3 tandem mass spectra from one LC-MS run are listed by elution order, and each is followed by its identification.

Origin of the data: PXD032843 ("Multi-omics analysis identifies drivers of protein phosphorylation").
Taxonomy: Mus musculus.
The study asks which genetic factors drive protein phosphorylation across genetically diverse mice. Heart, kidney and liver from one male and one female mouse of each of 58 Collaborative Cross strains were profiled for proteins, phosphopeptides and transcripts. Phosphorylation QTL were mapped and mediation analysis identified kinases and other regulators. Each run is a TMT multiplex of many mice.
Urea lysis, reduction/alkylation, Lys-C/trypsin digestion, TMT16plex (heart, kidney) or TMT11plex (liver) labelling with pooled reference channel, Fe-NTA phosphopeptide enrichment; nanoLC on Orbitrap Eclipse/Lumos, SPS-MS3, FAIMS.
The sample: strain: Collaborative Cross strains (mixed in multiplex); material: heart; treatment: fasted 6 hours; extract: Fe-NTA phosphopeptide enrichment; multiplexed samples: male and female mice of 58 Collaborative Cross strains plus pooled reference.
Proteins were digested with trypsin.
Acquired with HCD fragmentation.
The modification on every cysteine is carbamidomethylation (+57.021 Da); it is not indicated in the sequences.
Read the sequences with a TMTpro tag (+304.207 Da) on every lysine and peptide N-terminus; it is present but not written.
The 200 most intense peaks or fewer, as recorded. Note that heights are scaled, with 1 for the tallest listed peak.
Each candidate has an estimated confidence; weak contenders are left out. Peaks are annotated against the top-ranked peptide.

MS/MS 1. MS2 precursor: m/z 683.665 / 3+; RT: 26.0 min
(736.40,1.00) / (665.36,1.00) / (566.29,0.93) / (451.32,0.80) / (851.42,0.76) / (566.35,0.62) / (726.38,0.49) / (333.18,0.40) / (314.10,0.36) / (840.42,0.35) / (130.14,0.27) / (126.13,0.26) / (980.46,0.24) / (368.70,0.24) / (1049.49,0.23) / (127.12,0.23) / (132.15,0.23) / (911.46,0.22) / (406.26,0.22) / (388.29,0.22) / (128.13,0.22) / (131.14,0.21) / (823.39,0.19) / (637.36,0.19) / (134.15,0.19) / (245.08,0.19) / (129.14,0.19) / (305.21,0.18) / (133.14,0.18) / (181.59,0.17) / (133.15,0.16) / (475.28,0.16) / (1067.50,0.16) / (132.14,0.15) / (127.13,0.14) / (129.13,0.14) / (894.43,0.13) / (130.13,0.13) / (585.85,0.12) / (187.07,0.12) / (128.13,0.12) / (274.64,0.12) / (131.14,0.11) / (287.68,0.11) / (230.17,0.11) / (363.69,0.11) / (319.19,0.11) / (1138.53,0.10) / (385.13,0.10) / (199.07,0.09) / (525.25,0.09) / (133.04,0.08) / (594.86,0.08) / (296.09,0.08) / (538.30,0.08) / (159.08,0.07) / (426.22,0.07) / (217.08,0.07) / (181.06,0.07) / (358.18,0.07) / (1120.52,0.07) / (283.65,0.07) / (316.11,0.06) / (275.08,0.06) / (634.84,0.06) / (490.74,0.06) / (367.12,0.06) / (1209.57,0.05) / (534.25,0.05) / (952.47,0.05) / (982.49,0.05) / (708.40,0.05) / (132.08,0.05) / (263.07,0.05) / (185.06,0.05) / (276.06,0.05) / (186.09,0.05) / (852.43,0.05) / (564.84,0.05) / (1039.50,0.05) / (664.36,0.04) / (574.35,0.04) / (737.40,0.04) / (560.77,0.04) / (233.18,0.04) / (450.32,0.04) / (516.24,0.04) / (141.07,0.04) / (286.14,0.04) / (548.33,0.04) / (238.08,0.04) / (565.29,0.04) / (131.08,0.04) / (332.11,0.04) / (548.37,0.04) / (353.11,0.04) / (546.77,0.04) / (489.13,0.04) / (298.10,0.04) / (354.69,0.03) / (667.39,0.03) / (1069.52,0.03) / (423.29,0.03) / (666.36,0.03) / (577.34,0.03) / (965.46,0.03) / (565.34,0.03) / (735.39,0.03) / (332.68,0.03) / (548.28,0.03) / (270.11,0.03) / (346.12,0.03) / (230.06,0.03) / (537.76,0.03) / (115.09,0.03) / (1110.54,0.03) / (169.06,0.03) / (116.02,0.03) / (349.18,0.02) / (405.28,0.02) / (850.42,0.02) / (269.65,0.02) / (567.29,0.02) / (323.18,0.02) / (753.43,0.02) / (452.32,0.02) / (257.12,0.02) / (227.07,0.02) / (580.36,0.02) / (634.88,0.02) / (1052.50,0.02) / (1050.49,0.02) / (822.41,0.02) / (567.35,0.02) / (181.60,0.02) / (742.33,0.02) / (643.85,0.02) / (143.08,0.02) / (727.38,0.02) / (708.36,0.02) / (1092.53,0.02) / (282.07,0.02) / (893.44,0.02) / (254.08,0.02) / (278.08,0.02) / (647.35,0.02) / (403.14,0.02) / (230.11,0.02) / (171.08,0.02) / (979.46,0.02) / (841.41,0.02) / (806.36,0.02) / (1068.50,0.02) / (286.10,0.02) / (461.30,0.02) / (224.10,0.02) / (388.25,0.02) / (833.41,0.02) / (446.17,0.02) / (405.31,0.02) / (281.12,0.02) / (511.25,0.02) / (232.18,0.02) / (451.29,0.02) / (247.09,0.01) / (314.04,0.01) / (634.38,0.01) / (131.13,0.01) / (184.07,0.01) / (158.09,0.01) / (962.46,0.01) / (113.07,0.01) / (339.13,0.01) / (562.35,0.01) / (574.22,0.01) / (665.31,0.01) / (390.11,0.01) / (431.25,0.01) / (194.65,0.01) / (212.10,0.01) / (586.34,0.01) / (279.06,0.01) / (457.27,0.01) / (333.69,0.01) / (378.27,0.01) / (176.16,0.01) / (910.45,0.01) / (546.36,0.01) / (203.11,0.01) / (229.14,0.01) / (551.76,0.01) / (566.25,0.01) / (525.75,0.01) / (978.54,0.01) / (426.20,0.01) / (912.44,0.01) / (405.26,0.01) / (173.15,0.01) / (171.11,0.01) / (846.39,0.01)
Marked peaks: 451.32 -> y1+ | 566.35 -> y2+ | 726.38 -> y3+ | 363.69 -> y3++ | 840.42 -> y4+ | 911.46 -> y5+ | 982.49 -> y6+ | 1069.52 -> y7+ | 406.26 -> b1+ | 566.29 -> b2+ | 665.36 -> b3+ | 736.40 -> b4+ | 851.42 -> b5+ | 980.46 -> b6+ | 1067.50 -> b7+ | 1138.53 -> b8+ | 1209.57 -> b9+ | 548.33 -> y2-H2O+ | 708.36 -> y3-H2O+ | 354.69 -> y3-H2O++ | 822.41 -> y4-H2O+ | 823.39 -> y4-NH3+ | 893.44 -> y5-H2O+ | 894.43 -> y5-NH3+ | 965.46 -> y6-NH3+ | 1052.50 -> y7-NH3+ | 548.28 -> b2-H2O+ | 647.35 -> b3-H2O+ | 833.41 -> b5-H2O+ | 962.46 -> b6-H2O+ | 1049.49 -> b7-H2O+ | 1120.52 -> b8-H2O+ | 378.27 -> a1+ | 538.30 -> a2+ | 637.36 -> a3+ | 708.40 -> a4+ | 952.47 -> a6+ | 1039.50 -> a7+ | 1110.54 -> a8+ | 115.09 -> int(AA-CO) | 131.08 -> int(SA-CO) | 141.07 -> int(SA-H2O) | 143.08 -> int(AA) | 158.09 -> int(AN-CO) | 159.08 -> int(SA) | 171.11 -> int(VA) | 186.09 -> int(AN) | 187.07 -> int(AD) | 199.07 -> int(ES-H2O) | 212.10 -> int(SAA-H2O) | 217.08 -> int(ES) | 227.07 -> int(DE-H2O) | 230.11 -> int(SAA) | 245.08 -> int(DE) | 247.09 -> int(NC-CO) | 257.12 -> int(AAN) | 275.08 -> int(NC) | 276.06 -> int(CD) | 286.14 -> int(VAD) | 298.10 -> int(ADE-H2O) | 314.10 -> int(DES-H2O) | 316.11 -> int(ADE) | 332.11 -> int(DES) | 346.12 -> int(ANC) | 390.11 -> int(NCD) | 403.14 -> int(ADES) | 446.17 -> int(CVAD) | 133.04 -> imm. C(cam) | 305.21 -> tag ion | 126.13 -> reporter ion | 127.12 -> reporter ion | 127.13 -> reporter ion | 128.13 -> reporter ion | 128.13 -> reporter ion | 129.13 -> reporter ion | 129.14 -> reporter ion | 130.13 -> reporter ion | 130.14 -> reporter ion | 131.13 -> reporter ion | 131.14 -> reporter ion | 131.14 -> reporter ion | 132.14 -> reporter ion | 132.15 -> reporter ion | 133.14 -> reporter ion | 133.15 -> reporter ion | 134.15 -> reporter ion | 452.32 -> y1+ isotope | 567.29 -> b2+ isotope | 567.35 -> y2+ isotope | 666.36 -> b3+ isotope | 727.38 -> y3+ isotope | 737.40 -> b4+ isotope | 852.43 -> b5+ isotope | 1050.49 -> b7-H2O+ isotope | 1068.50 -> b7+ isotope
Putative peptide: TCVADESAANCDK
P(correct): 99%
PTMs: only the fixed ones

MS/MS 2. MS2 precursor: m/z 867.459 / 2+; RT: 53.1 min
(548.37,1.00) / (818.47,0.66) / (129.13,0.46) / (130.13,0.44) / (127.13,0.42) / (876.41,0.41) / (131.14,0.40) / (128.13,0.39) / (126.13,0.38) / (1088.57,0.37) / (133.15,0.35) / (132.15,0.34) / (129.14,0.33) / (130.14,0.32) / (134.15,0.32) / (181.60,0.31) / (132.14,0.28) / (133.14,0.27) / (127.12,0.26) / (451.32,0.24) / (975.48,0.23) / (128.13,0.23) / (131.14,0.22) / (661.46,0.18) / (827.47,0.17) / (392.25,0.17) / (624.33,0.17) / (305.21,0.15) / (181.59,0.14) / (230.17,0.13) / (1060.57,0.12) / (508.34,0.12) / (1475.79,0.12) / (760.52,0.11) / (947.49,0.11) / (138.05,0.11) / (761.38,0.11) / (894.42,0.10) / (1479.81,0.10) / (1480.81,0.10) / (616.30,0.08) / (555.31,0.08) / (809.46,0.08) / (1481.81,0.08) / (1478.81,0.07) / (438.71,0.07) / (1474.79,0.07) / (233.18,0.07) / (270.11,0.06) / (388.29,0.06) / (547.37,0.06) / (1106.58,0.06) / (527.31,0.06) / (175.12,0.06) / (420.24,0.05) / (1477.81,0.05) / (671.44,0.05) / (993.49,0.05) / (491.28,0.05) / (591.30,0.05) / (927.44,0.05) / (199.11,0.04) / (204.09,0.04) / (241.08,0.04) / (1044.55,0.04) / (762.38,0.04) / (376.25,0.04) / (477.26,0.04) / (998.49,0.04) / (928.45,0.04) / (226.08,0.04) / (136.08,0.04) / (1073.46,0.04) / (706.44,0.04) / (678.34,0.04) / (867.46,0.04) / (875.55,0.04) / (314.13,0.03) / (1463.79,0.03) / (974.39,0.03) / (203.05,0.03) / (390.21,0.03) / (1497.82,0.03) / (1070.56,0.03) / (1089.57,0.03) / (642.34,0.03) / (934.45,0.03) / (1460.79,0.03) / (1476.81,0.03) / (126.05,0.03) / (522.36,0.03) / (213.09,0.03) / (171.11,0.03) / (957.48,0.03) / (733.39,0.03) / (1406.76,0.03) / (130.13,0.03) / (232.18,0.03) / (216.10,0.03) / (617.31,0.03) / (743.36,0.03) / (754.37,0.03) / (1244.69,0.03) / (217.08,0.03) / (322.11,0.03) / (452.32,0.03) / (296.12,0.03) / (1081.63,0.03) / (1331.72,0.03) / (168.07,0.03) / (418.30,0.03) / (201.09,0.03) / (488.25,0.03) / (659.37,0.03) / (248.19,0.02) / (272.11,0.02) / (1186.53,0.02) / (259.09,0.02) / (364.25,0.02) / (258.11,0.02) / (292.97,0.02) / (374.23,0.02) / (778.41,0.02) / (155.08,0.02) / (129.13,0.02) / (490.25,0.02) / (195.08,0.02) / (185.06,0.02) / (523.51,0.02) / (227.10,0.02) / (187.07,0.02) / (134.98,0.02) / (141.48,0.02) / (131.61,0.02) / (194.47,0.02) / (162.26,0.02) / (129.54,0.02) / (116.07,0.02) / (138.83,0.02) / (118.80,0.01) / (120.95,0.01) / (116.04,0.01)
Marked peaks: 451.32 -> y1+ | 548.37 -> y2+ | 661.46 -> y3+ | 760.52 -> y4+ | 875.55 -> y5+ | 392.25 -> b1+ | 555.31 -> b2+ | 974.39 -> b5+ | 1073.46 -> b6+ | 1186.53 -> b7+ | 1081.63 -> y7-H3PO4+ | 1244.69 -> y8-H3PO4+ | 624.33 -> b3-H3PO4+ | 761.38 -> b4-H3PO4+ | 876.41 -> b5-H3PO4+ | 438.71 -> b5-H3PO4++ | 975.48 -> b6-H3PO4+ | 488.25 -> b6-H3PO4++ | 1088.57 -> b7-H3PO4+ | 364.25 -> a1+ | 527.31 -> a2+ | 818.47 -> prec-H3PO4++ | 867.46 -> prec++ | 136.08 -> imm. Y | 305.21 -> tag ion | 126.13 -> reporter ion | 127.12 -> reporter ion | 127.13 -> reporter ion | 128.13 -> reporter ion | 128.13 -> reporter ion | 129.13 -> reporter ion | 129.13 -> reporter ion | 129.14 -> reporter ion | 130.13 -> reporter ion | 130.13 -> reporter ion | 130.14 -> reporter ion | 131.14 -> reporter ion | 131.14 -> reporter ion | 132.14 -> reporter ion | 132.15 -> reporter ion | 133.14 -> reporter ion | 133.15 -> reporter ion | 134.15 -> reporter ion | 452.32 -> y1+ isotope | 762.38 -> b4-H3PO4+ isotope | 1089.57 -> b7-H3PO4+ isotope
Putative peptide: SYS(ph)HDVLPK
P(correct): 99%
PTMs: phosphorylation on S3

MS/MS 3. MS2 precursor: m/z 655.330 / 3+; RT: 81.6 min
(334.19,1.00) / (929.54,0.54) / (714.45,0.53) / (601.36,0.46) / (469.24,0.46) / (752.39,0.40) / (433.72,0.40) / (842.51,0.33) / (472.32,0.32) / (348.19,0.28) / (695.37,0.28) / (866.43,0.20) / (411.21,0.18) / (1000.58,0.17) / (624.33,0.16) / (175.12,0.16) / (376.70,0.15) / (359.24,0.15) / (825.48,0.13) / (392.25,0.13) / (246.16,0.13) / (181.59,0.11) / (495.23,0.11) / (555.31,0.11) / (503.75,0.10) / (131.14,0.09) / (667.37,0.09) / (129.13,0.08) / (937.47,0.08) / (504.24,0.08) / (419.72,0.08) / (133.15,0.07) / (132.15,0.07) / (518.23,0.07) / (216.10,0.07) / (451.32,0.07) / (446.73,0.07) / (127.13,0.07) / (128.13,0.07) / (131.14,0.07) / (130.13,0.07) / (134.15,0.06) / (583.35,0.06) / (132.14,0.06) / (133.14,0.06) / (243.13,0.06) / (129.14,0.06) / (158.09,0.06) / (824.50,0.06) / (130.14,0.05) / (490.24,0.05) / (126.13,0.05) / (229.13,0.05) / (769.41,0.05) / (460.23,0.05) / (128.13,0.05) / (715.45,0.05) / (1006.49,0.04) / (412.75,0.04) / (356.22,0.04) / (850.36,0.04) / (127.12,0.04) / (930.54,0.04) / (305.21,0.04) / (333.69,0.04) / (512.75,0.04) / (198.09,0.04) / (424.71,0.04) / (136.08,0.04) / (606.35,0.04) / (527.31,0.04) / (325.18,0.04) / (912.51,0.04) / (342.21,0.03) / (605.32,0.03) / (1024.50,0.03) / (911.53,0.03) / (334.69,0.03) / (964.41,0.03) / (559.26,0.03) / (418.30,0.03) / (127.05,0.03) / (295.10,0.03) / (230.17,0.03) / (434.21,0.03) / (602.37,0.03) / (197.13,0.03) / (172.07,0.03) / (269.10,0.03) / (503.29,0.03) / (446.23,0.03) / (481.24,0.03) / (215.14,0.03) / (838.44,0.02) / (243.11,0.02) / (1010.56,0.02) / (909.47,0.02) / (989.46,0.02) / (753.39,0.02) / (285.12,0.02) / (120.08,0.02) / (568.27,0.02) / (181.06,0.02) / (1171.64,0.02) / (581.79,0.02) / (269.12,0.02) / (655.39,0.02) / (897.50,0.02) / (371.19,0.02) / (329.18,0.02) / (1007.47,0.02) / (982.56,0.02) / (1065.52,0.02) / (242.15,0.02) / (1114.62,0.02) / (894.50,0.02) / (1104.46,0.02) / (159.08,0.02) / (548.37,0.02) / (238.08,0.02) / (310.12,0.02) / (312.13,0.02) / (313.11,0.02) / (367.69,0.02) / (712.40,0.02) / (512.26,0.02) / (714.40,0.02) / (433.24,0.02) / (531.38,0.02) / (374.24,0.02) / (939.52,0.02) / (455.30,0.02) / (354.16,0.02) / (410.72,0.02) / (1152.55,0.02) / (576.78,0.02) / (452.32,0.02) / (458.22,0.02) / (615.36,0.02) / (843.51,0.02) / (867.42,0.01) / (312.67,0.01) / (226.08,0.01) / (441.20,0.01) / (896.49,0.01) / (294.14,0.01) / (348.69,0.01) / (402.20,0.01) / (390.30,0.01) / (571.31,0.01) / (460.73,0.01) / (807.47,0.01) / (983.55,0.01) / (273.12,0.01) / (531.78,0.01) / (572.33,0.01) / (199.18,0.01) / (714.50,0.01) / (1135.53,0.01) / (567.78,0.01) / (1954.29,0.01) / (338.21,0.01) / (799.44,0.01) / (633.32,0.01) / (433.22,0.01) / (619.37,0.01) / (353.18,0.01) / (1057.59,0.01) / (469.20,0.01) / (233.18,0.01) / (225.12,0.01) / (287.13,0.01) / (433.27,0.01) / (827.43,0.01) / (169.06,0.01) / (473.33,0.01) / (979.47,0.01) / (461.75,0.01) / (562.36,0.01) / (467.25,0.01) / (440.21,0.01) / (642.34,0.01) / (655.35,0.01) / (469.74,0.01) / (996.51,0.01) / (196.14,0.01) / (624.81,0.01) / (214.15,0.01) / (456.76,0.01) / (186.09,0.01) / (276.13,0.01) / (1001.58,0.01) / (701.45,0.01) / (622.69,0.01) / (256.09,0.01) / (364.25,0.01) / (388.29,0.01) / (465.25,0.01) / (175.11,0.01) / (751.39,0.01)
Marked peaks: 175.12 -> y1+ | 246.16 -> y2+ | 359.24 -> y3+ | 472.32 -> y4+ | 601.36 -> y5+ | 714.45 -> y6+ | 842.51 -> y7+ | 929.54 -> y8+ | 1000.58 -> y9+ | 1114.62 -> y10+ | 1171.64 -> y11+ | 392.25 -> b1+ | 555.31 -> b2+ | 850.36 -> b5+ | 964.41 -> b6+ | 158.09 -> y1-NH3+ | 229.13 -> y2-NH3+ | 342.21 -> y3-NH3+ | 455.30 -> y4-NH3+ | 583.35 -> y5-H2O+ | 824.50 -> y7-H2O+ | 825.48 -> y7-NH3+ | 412.75 -> y7-H2O++ | 911.53 -> y8-H2O+ | 912.51 -> y8-NH3+ | 456.76 -> y8-NH3++ | 982.56 -> y9-H2O+ | 624.33 -> b3-H3PO4+ | 695.37 -> b4-H3PO4+ | 752.39 -> b5-H3PO4+ | 866.43 -> b6-H3PO4+ | 937.47 -> b7-H3PO4+ | 1024.50 -> b8-H3PO4+ | 1104.46 -> b8-H2O+ | 1152.55 -> b9-H3PO4+ | 364.25 -> a1+ | 527.31 -> a2+ | 159.08 -> int(AS) | 172.07 -> int(GN) | 186.09 -> int(NA) | 198.09 -> int(SQ-H2O) | 214.15 -> int(QL-CO) | 215.14 -> int(LE-CO) | 216.10 -> int(SQ) | 225.12 -> int(LE-H2O) | 242.15 -> int(QL) | 243.11 -> int(AGN) | 243.13 -> int(LE) | 269.12 -> int(ASQ-H2O) | 273.12 -> int(NAS) | 287.13 -> int(ASQ) | 329.18 -> int(SQL) | 338.21 -> int(LEL-H2O) | 353.18 -> int(QLE-H2O) | 356.22 -> int(LEL) | 371.19 -> int(QLE) | 458.22 -> int(SQLE) | 136.08 -> imm. Y | 305.21 -> tag ion | 126.13 -> reporter ion | 127.12 -> reporter ion | 127.13 -> reporter ion | 128.13 -> reporter ion | 128.13 -> reporter ion | 129.13 -> reporter ion | 129.14 -> reporter ion | 130.13 -> reporter ion | 130.14 -> reporter ion | 131.14 -> reporter ion | 131.14 -> reporter ion | 132.14 -> reporter ion | 132.15 -> reporter ion | 133.14 -> reporter ion | 133.15 -> reporter ion | 134.15 -> reporter ion | 473.33 -> y4+ isotope | 602.37 -> y5+ isotope | 715.45 -> y6+ isotope | 753.39 -> b5-H3PO4+ isotope | 843.51 -> y7+ isotope | 930.54 -> y8+ isotope | 1001.58 -> y9+ isotope
Putative peptide: SYS(ph)AGNASQLELLAR
P(correct): 99%
PTMs: phosphorylation on S3